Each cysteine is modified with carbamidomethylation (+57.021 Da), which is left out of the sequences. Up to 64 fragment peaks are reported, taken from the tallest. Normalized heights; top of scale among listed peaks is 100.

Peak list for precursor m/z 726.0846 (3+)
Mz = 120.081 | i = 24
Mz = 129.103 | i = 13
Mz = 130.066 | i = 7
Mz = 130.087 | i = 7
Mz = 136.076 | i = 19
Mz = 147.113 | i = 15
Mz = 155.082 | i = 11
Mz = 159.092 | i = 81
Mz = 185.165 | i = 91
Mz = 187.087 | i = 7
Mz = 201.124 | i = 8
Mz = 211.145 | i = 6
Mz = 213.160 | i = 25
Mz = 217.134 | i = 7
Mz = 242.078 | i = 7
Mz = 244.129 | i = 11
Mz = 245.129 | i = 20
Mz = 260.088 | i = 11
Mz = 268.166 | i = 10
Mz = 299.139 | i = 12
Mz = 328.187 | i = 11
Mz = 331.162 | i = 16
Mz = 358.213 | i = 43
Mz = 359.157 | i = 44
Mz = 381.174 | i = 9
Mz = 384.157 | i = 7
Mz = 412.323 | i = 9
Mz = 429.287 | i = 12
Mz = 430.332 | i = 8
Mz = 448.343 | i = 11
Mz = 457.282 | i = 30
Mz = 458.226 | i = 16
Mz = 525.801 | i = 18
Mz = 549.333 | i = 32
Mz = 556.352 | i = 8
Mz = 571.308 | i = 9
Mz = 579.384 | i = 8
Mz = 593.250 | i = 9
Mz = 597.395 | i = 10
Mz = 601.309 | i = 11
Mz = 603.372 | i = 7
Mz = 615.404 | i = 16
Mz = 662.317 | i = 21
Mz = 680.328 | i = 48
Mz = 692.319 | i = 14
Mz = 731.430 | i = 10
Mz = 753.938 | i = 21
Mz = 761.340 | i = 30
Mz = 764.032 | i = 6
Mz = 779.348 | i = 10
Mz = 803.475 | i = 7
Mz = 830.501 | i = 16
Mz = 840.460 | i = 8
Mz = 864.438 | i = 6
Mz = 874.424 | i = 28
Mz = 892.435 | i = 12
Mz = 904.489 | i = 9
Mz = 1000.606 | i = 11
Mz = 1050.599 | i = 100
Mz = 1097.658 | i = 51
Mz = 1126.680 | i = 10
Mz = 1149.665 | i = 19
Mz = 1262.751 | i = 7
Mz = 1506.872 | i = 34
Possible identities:
* VIDSGVVPFLVPLLSHQEVK	strong, 90%
Modified residues: none; Formula: C102H166N24O28; Calculated monoisotopic mass: 2175.2303 Da; Explained intensity: 46%; Backbone bonds with an ion: 9 of 19; Order not fixed by the main ion series: V1-I2, S4-V6, P8-F9, P12-L13, L14-V19
Marked peaks:
147.11,y1
840.46,y7
1050.60,y9
525.80,y9^2
1149.67,y10
1262.75,y11
1506.87,y13
753.94,y13^2
803.48,y14^2
213.16,b2
328.19,b3
571.31,b6
129.10,y1-H2O
130.09,y1-NH3
185.17,a2
242.08,internal DSG-H2O
244.13,internal SGV
260.09,internal DSG
358.21,internal PFL
359.16,internal DSGV
457.28,internal VPFL
120.08,F immonium

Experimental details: The sample under study is from Homo sapiens. The sample: material: bladder tissue; method: LC-MS/MS, Q Exactive HF. The peptide ions were fragmented by HCD.